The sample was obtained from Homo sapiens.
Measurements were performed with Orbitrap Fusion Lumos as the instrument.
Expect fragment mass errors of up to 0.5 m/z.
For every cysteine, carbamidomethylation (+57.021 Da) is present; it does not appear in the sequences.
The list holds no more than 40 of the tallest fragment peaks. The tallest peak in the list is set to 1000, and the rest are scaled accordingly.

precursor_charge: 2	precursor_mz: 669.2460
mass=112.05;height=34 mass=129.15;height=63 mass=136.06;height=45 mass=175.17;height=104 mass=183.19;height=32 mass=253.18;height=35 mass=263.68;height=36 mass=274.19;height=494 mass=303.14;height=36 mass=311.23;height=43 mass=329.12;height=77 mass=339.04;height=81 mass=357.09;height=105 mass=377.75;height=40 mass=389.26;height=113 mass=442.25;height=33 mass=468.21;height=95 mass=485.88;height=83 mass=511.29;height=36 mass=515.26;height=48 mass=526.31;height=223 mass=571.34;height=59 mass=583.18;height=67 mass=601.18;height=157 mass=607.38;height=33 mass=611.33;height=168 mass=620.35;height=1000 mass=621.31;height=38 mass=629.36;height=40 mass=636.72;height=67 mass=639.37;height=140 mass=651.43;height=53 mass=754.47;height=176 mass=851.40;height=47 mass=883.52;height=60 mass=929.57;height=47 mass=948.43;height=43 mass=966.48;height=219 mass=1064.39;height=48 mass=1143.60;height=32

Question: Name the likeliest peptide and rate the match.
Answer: M(ox)LGAPDES(ph)S(ph)VR
Chance of being right: 0.98
Other possibilities: nothing close

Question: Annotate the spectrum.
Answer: p-H3PO4^2 at 620.35, y2 at 274.19, b9-H3PO4 at 966.48, y6-H3PO4 at 754.47, b6 at 601.18, y5-H3PO4 at 639.37, b4 at 389.26, y1 at 175.17, b5-H2O at 468.21, b6-H2O at 583.18, b9 at 1064.39, y7-H3PO4 at 851.40, y6-H3PO4^2 at 377.75

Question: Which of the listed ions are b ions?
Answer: b4, b6 and b9.

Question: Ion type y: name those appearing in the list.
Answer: y1 and y2.

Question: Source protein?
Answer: Kinesin-like protein KIF21A (KIF21A, Q7Z4S6), residues 1 to 11.

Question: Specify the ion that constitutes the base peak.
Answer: The peak at m/z 620.35 is assigned to p-H3PO4^2, which represents the whole peptide after loss of phosphoric acid.